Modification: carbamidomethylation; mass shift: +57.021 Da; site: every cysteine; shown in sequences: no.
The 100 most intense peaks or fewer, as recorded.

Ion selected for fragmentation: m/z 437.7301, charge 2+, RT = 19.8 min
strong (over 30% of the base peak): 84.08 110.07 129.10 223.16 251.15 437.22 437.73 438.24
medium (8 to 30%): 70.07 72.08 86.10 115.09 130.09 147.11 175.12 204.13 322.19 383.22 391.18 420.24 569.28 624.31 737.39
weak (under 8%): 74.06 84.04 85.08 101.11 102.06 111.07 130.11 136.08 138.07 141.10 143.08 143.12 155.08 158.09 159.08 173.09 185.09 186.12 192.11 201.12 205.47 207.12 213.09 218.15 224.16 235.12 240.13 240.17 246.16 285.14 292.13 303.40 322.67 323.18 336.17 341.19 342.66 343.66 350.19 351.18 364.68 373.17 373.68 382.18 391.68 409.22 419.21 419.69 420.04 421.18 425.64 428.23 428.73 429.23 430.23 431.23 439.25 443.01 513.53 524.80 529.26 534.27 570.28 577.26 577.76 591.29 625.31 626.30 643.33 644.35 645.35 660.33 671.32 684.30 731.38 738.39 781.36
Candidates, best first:
  HLGEPHGK (0.98)
Modified residues: none; Calculated mass: 873.4457 Da; Precursor error: -0.1 ppm; Intensity explained: 57%; Taxon: Homo sapiens; Order not fixed by the main ion series: G3-P5
Peaks accounted for: y_1 +K (147.11) | y_2 +G (204.13) | y_3 +H (341.19) | y_6 +GEP (624.31) | y_7 +L (737.39) | b_2 +HL (251.15) | b_5 +GEP (534.27) | b_6 +H (671.32) | b_6^2 (336.17) | b_7^2 +G (364.68) | y_1-H2O (129.10) | y_1-NH3 (130.09) | y_2-H2O (186.12) | b_4-H2O (419.21) | a_2 (223.16) | a_6 (643.33) | p-H2O^2 (428.73) | p^2 (437.73) | int(GEPH) (421.18) | immonium P (70.07) | immonium E-H2O (84.04) | immonium K-NH3 (84.08) | immonium L/I (86.10) | immonium K (101.11) | immonium E (102.06) | immonium H (110.07) | immonium K-NH3+i (85.08) | immonium H+i (111.07) | y_1-H2O+i (130.11) | a_2+i (224.16) | y_6+i (625.31) | y_7+i (738.39)

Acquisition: The sample was prepared from Homo sapiens. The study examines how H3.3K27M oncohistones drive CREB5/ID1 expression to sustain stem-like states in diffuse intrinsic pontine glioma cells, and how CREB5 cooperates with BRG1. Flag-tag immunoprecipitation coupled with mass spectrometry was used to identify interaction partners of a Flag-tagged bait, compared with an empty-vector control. Peptides were produced with trypsin as the protease. Fragment spectra were generated by HCD and measured on Q Exactive HF.